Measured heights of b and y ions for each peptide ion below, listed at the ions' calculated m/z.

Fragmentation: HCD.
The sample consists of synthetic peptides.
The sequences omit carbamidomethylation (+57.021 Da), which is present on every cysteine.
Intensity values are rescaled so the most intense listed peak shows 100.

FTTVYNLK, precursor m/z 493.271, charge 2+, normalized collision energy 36
(147.113,27) <y1>
(249.123,25) <b2>
(260.197,40) <y2>
(318.689,2) <y5++>
(374.240,54) <y3>
(537.303,100) <y4>
(636.372,38) <y5>
(737.419,61) <y6>
(838.467,22) <y7>

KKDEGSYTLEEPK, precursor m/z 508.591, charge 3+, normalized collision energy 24
(129.102,8) <b2++>
(147.113,4) <y1>
(244.166,60) <y2>
(257.197,1) <b2>
(279.648,1) <b5++>
(308.171,20) <y5++>
(323.164,10) <b6++>
(358.695,36) <y6++>
(372.224,4) <b3>
(373.208,11) <y3>
(404.695,37) <b7++>
(440.227,19) <y7++>
(455.219,40) <b8++>
(501.267,5) <b4>
(502.251,99) <y4>
(511.761,27) <b9++>
(512.253,13) <y9++>
(558.288,7) <b5>
(576.283,12) <b10++>
(576.775,7) <y10++>
(615.335,100) <y5>
(640.804,26) <b11++>
(645.320,23) <b6>
(689.330,5) <b12++>
(698.336,6) <y12++>
(716.383,93) <y6>
(808.384,21) <b7>
(879.446,11) <y7>
(909.431,11) <b8>
(1022.515,1) <b9>

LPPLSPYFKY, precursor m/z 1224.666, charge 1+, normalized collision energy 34
(211.144,99) <b2>
(308.197,100) <b3>
(310.176,71) <y2>
(421.281,21) <b4>
(457.245,52) <y3>
(508.313,27) <b5>
(620.308,13) <y4>
(717.361,99) <y5>
(768.429,10) <b7>
(804.393,32) <y6>
(915.497,11) <b8>
(917.477,3) <y7>
(1014.529,28) <y8>
(1043.592,6) <b9>
(1111.582,93) <y9>

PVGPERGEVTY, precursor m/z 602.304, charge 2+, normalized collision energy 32
(182.081,17) <y1>
(197.128,20) <b2>
(254.150,6) <b3>
(283.129,18) <y2>
(411.709,9) <b8++>
(461.243,7) <b9++>
(511.767,6) <b10++>
(636.346,1) <b6>
(724.362,3) <y6>
(822.410,21) <b8>
(853.405,1) <y7>
(921.479,18) <b9>
(950.458,12) <y8>
(1007.479,100) <y9>
(1022.527,7) <b10>
(1106.548,21) <y10>

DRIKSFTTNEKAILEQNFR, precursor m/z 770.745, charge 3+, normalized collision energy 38
(175.119,61) <y1>
(272.135,20) <b2>
(322.187,13) <y2>
(385.219,9) <b3>
(436.230,10) <y3>
(475.259,3) <b8++>
(513.314,15) <b4>
(532.280,8) <b9++>
(559.819,4) <y9++>
(564.289,40) <y4>
(596.801,7) <b10++>
(600.346,4) <b5>
(660.849,6) <b11++>
(681.362,3) <y11++>
(693.331,49) <y5>
(696.367,21) <b12++>
(747.415,9) <b6>
(752.910,4) <b13++>
(806.416,95) <y6>
(848.462,6) <b7>
(919.500,75) <y7>
(949.510,4) <b8>
(990.537,100) <y8>
(1063.553,13) <b9>
(1118.632,18) <y9>
(1192.596,13) <b10>
(1247.674,4) <y10>

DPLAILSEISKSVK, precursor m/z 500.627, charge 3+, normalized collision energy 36
(147.113,29) <y1>
(213.087,38) <b2>
(246.181,4) <y2>
(326.171,34) <b3>
(331.216,5) <y6++>
(333.213,15) <y3>
(397.208,35) <b4>
(439.253,24) <y8++>
(461.308,12) <y4>
(495.795,24) <y9++>
(510.292,14) <b5>
(548.340,51) <y5>
(552.337,14) <y10++>
(587.856,12) <y11++>
(661.424,43) <y6>
(790.467,31) <y7>
(877.499,100) <y8>
(990.583,52) <y9>

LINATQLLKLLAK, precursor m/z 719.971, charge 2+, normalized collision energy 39
(147.113,57) <y1>
(218.150,62) <y2>
(227.175,100) <b2>
(331.234,36) <y3>
(341.218,79) <b3>
(412.255,19) <b4>
(444.318,41) <y4>
(513.303,7) <b5>
(514.347,13) <y9++>
(549.866,11) <y10++>
(554.858,7) <b10++>
(572.413,48) <y5>
(606.887,18) <y11++>
(641.362,35) <b6>
(663.429,8) <y12++>
(685.497,41) <y6>
(754.446,15) <b7>
(798.581,37) <y7>
(867.530,6) <b8>
(926.640,23) <y8>
(995.625,20) <b9>
(1027.687,38) <y9>
(1098.724,20) <y10>
(1108.709,12) <b10>
(1212.767,43) <y11>
(1221.793,3) <b11>
(1325.851,2) <y12>

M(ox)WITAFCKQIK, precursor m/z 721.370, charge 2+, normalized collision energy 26
(147.113,14) <y1>
(260.197,7) <y2>
(334.122,50) <b2>
(447.206,57) <b3>
(554.813,14) <y9++>
(591.775,7) <b9++>
(676.381,14) <y5>
(823.449,29) <y6>
(894.487,36) <y7>
(995.534,100) <y8>
(1108.618,50) <y9>
(1295.628,7) <b10>

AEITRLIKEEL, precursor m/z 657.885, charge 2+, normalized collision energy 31
(132.102,23) <y1>
(201.087,36) <b2>
(261.145,8) <y2>
(314.171,4) <b3>
(390.187,6) <y3>
(501.303,4) <y8++>
(518.282,36) <y4>
(527.816,62) <b9++>
(557.845,24) <y9++>
(571.320,19) <b5>
(592.338,72) <b10++>
(622.366,8) <y10++>
(631.366,3) <y5>
(684.404,31) <b6>
(797.488,100) <b7>
(900.551,6) <y7>
(925.583,86) <b8>
(1001.599,21) <y8>
(1054.625,27) <b9>
(1114.683,26) <y9>
(1183.668,4) <b10>

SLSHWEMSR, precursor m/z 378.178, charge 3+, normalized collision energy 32
(175.119,18) <y1>
(201.123,6) <b2>
(262.151,7) <y2>
(393.191,21) <y3>
(423.190,24) <y6++>
(466.706,10) <y7++>
(522.234,36) <y4>
(523.248,8) <y8++>
(708.313,100) <y5>
(845.372,2) <y6>

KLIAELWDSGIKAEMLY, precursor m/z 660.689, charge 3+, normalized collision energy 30
(182.081,100) <y1>
(242.186,3) <b2>
(295.165,16) <y2>
(355.270,7) <b3>
(426.307,6) <b4>
(555.350,9) <b5>
(668.434,21) <b6>
(713.409,5) <b13++>
(754.380,3) <y6>
(777.930,37) <b14++>
(843.450,33) <b15++>
(854.513,10) <b7>
(899.992,21) <b16++>
(924.486,2) <y8>
(969.540,9) <b8>
(1011.518,3) <y9>
(1056.572,3) <b9>
(1113.594,5) <b10>
(1126.545,2) <y10>
(1226.678,18) <b11>
(1354.773,1) <b12>

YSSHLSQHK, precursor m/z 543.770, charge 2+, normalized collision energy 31
(147.113,87) <y1>
(251.103,15) <b2>
(284.172,47) <y2>
(375.206,62) <y6++>
(412.230,13) <y3>
(418.722,75) <y7++>
(462.238,100) <y8++>
(470.717,23) <b8++>
(475.194,26) <b4>
(499.262,81) <y4>
(588.278,35) <b5>
(612.346,85) <y5>
(675.310,27) <b6>
(749.405,34) <y6>
(803.368,32) <b7>
(836.437,48) <y7>
(923.469,30) <y8>
(940.427,48) <b8>